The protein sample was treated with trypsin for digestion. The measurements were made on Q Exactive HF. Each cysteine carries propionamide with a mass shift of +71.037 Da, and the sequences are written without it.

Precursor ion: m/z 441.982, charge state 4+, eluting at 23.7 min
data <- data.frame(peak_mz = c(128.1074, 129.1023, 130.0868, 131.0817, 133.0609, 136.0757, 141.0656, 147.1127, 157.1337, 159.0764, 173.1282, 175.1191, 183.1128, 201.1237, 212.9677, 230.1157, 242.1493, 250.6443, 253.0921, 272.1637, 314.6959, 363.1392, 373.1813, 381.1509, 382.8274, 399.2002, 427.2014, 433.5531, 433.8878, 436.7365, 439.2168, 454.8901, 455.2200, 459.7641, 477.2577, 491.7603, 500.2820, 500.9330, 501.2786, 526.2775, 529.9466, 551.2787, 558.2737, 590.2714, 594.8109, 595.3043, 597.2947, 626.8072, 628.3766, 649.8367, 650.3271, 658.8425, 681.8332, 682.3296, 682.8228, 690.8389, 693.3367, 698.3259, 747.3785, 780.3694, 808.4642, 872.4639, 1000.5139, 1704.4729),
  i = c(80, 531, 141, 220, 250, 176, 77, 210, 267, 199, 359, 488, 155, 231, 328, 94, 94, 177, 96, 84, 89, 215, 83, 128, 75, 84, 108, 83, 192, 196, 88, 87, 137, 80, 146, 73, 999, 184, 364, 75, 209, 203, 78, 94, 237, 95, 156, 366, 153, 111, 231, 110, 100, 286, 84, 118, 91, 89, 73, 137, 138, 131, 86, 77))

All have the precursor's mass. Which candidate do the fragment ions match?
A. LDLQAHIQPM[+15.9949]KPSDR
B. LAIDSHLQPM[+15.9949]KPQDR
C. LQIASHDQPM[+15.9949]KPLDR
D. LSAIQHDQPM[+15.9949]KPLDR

LSAIQHDQPM[+15.9949]KPLDR, choice D.

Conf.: 99%
What each peak is: {"y1": 175.1191, "y4": 500.2820, "y4++": 250.6443, "y5": 628.3766, "y5++": 314.6959, "y7": 872.4639, "y7++": 436.7365, "y8": 1000.5139, "y9++": 558.2737, "y10++": 626.8072, "y11++": 690.8389, "y12++": 747.3785, "y14+++": 551.2787, "b2": 201.1237, "b3": 272.1637, "y7-CH4SO": 808.4642, "y8-H2O++": 491.7603, "y9-CH4SO++": 526.2775, "y10-CH4SO++": 594.8109, "y11-CH4SO++": 658.8425, "y11-NH3++": 682.3296, "b2-H2O": 183.1128, "a2": 173.1282, "int(QHD)": 381.1509}